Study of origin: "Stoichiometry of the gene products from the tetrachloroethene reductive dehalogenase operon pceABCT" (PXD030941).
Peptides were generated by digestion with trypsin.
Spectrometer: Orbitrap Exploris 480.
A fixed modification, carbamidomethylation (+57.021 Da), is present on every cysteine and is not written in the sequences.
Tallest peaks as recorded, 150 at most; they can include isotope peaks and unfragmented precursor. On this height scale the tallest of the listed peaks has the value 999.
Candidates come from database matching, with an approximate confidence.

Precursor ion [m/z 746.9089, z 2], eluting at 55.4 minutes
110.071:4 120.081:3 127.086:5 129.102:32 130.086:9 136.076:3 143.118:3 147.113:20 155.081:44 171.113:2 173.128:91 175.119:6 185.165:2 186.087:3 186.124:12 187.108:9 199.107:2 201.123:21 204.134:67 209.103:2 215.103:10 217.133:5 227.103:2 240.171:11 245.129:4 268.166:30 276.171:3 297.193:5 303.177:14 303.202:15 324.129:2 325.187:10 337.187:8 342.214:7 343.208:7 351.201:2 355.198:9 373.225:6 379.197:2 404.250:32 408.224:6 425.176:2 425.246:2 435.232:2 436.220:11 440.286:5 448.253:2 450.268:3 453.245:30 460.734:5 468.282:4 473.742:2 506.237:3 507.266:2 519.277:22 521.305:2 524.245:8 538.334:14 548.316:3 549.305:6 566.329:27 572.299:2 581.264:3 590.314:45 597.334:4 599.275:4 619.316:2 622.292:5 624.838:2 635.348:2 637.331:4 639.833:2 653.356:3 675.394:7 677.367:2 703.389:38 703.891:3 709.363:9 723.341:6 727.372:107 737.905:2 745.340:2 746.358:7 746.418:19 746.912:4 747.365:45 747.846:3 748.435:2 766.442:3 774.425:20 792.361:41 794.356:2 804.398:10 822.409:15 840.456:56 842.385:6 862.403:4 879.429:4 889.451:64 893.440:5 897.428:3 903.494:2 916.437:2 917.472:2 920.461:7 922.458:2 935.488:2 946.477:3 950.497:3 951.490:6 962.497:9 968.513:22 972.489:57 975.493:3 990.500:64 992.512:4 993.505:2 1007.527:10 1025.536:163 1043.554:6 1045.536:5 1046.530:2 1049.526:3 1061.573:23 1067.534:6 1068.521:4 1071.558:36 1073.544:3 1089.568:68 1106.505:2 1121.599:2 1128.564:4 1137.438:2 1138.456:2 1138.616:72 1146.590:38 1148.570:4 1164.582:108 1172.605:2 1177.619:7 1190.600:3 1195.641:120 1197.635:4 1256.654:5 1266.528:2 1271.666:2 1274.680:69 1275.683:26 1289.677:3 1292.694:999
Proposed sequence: SLPGLGQIHADTVGK - very strong
Formula: C65H109N19O21; Calculated monoisotopic mass: 1491.8045 Da; Precursor mass error: -0.9 ppm; Intensity explained: 75%; Bonds covered: 14 of 14; Precursor neutral mass: 1491.803 Da; Specificity: one end was not made by the enzyme; Order not shown by the fragments: none
Fragment annotation: 110.07: imm(H), 127.09: int PG-CO, 129.10: y1-H2O, 130.09: y1-NH3, 143.12: int GL-CO, 147.11: y1, 155.08: int PG, 171.11: int GL, 173.13: a2, 186.09: int GQ, 186.12: y2-H2O, 187.11: y2-NH3, 201.12: b2, 204.13: y2, 209.10: int HA, 268.17: int LPG, 303.20: y3, 324.13: int HAD, 325.19: int PGLG, 337.19: b4-H2O, 355.20: b4, 404.25: y4, 425.18: int HADT, 440.29: a5, 450.27: b5-H2O, 453.25: int PGLGQ, 468.28: b5, 519.28: y5, 566.33: int PGLGQI, 572.30: y6-H2O, 590.31: y6, 635.35: b7-H2O, 653.36: b7, 703.39: y14++, 703.89: y14++ iso1, 709.36: y7-H2O, 727.37: y7, 737.91: prec-H2O++, 746.91: prec++, 766.44: b8, 840.46: y8, 950.50: y9-H2O, 951.49: y9-NH3, 968.51: y9, 1007.53: y10-H2O, 1025.54: y10, 1061.57: a11, 1071.56: b11-H2O, 1089.57: b11, 1121.60: y11-NH3, 1138.62: y11, 1172.61: b12-H2O, 1195.64: y12, 1271.67: b13-H2O, 1274.68: y13-H2O, 1275.68: y13-H2O iso1, 1289.68: b13, 1292.69: y13